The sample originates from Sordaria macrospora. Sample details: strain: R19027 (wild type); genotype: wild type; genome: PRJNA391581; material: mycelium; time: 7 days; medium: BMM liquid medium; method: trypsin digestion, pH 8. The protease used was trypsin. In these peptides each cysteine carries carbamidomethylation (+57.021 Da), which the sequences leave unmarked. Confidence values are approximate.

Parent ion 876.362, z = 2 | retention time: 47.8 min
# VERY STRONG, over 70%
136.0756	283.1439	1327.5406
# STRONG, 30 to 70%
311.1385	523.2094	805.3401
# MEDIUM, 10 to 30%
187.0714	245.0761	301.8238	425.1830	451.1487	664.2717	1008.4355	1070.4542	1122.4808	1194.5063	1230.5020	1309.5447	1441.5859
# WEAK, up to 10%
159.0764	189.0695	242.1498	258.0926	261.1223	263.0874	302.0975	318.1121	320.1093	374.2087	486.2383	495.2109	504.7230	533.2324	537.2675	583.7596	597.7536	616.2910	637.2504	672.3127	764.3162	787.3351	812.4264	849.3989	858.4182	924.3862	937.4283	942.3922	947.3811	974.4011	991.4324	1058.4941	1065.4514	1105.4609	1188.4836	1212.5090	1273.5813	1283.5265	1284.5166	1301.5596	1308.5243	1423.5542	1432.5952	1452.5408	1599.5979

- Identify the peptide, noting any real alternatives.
  YFNPCGAHPSGIMGED
P(correct): 99%

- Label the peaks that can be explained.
  263.09 y2; 320.11 y3; 451.15 y4; 805.34 y8; 942.39 y9; 1070.45 y11; 1230.50 y12; 1327.54 y13; 664.27 y13++; 1441.59 y14; 311.14 b2; 425.18 b3; 947.38 b8; 1188.48 b11; 1301.56 b12; 1432.60 b13; 245.08 y2-H2O; 302.10 y3-H2O; 787.34 y8-H2O; 924.39 y9-H2O; 1309.54 y13-H2O; 1423.55 y14-H2O; 283.14 a2; 1273.58 a12; 159.08 internal-GE-CO; 187.07 internal-GE; 189.07 internal-MG; 258.09 internal-PC; 318.11 internal-MGE; 486.24 internal-PSGIM; 523.21 internal-PCGAH; 136.08 Y immonium

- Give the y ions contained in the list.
  y2, y3, y4, y8, y9, y11, y12, y13 and y14.

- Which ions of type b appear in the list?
  b2, b3, b8, b11, b12 and b13.

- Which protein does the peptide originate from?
  UDP-glucose 4-epimerase (SMACR_01166, A0A8S8ZHJ5), residues 195 to 210.

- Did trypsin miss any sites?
  No, none.